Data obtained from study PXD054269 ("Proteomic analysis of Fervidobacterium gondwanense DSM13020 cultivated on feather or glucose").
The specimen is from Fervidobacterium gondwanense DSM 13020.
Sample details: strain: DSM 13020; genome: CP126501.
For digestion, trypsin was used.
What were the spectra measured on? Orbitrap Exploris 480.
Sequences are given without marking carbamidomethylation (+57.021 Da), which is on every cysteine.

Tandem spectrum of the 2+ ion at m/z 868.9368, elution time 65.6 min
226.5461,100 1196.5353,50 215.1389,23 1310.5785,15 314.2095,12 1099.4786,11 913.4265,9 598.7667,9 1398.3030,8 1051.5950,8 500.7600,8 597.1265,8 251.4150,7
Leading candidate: TLVINPGESCGYLTGR, probability 90%
Chemical formula: C74H121N21O25S | Precursor error: +1.6 ppm | Bonds covered: 6 of 15 | Source protein: Phosphoesterase (SAMN02745226_01347, A0A1M7SYC9) | Location: 132-147 | Species: Fervidobacterium gondwanense
Explained peaks:
* 215.1389 = b2
* 314.2095 = b3
* 598.7667 = y11²⁺
* 913.4265 = y8
* 1099.4786 = y10
* 1196.5353 = y11
* 1310.5785 = y12